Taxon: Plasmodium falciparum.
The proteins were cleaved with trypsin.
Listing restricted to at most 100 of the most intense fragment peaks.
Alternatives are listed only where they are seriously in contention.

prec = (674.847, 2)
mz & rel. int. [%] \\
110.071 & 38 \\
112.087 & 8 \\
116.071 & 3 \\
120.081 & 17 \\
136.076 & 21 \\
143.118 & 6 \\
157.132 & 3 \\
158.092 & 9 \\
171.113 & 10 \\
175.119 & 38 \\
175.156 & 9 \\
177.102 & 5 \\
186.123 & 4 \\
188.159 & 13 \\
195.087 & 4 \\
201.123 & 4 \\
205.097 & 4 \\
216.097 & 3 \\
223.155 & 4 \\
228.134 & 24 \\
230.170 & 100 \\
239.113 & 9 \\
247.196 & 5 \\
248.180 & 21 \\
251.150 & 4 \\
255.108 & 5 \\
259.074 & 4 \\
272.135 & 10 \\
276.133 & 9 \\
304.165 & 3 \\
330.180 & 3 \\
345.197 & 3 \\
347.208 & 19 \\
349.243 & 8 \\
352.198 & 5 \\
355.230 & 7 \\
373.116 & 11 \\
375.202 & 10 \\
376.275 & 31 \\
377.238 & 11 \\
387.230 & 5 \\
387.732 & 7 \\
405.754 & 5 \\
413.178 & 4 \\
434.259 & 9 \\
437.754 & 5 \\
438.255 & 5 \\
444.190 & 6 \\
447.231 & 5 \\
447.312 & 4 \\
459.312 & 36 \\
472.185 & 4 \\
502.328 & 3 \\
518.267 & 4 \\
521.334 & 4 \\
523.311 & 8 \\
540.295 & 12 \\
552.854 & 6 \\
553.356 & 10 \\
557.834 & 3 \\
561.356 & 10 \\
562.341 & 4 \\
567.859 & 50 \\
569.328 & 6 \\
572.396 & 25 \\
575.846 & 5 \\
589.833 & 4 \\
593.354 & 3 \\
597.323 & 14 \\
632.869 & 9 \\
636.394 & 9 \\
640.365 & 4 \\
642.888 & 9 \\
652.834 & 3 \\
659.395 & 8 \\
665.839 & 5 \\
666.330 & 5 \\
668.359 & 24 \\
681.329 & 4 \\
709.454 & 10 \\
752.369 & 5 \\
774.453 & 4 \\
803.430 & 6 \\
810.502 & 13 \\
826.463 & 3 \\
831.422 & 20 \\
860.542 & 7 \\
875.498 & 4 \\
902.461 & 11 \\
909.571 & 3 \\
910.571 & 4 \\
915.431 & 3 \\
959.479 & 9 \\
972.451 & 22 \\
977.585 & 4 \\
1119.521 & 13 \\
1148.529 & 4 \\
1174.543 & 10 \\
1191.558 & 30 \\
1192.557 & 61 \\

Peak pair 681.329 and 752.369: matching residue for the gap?
The match is alanine (A): gap 71.040, residue mass 71.037.

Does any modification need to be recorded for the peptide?
Yes, it carries a TMT 6/10/11-plex tag on the N-terminus.

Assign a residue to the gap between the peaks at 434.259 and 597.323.
A residue mass of 163.063, that of tyrosine (Y), matches the observed gap of 163.064.

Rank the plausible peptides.
1. [+229.1629]-FGYAYAGTNR, confident

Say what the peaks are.
112.09: R-NH3 immonium
120.08: F immonium
136.08: Y immonium
158.09: y1-NH3
175.12: y1
230.17: intact tag
272.14: y2-NH3
349.24: a1
377.24: b1
434.26: b2
447.23: y4
518.27: y5
569.33: a3
597.32: b3
640.37: a4
665.84: p-H2O++
666.33: p-NH3++
668.36: b4
681.33: y6
752.37: y7
803.43: a5
831.42: b5
902.46: b6
915.43: y8
959.48: b7
972.45: y9

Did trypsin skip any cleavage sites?
No missed sites.

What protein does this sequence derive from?
26S proteasome regulatory subunit RPN1, putative (PF3D7_0205900, O96153), residues 494 to 503.

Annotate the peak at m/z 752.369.
The m/z 752.369 peak is y7, meaning the last 7 residues (AYAGTNR), charge 1+.